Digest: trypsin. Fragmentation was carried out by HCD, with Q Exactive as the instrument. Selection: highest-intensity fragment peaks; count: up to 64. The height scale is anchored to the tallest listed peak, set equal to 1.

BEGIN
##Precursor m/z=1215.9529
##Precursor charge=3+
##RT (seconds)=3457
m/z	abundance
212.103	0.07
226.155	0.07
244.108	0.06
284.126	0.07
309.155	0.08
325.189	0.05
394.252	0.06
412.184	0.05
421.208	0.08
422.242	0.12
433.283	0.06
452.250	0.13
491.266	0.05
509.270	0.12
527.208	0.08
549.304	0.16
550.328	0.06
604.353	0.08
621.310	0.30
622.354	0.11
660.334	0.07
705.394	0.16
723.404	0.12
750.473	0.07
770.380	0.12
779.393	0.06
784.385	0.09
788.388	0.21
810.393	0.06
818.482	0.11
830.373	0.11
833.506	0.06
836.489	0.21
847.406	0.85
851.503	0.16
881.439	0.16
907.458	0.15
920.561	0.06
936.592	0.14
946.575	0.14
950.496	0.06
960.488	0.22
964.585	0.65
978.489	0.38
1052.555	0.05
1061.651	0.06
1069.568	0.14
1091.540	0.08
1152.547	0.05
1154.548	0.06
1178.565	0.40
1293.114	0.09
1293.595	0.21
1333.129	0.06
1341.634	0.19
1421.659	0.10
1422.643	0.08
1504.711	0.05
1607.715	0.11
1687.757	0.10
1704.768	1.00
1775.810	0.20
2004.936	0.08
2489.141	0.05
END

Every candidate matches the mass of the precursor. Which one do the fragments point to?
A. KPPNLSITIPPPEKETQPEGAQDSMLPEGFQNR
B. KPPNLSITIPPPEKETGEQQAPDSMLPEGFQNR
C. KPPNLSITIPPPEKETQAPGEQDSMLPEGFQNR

C

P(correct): 99%
Peak annotations:
- int. PN, 212.10
- b2, 226.16
- int. PGE, 284.13
- int. PPN, 309.16
- int. PNL, 325.19
- int. PGEQ, 412.18
- int. PPPE, 421.21
- int. PPNL, 422.24
- int. PPEK, 452.25
- int. PPNLS, 509.27
- int. PGEQD, 527.21
- int. PPPEK, 549.30
- b5, 550.33
- y5, 621.31
- int. PPNLSI, 622.35
- y7-NH3, 830.37
- y7, 847.41
- b8, 851.50
- a9, 936.59
- b9-H2O, 946.58
- y8, 960.49
- b9, 964.59
- b10, 1061.65
- y9, 1091.54
- y10, 1178.57
- y23++, 1293.11
- y11, 1293.60
- y24-NH3++, 1333.13
- y24++, 1341.63
- y12, 1421.66
- y14, 1607.72
- y15-NH3, 1687.76
- y15, 1704.77
- y16, 1775.81
- y18, 2004.94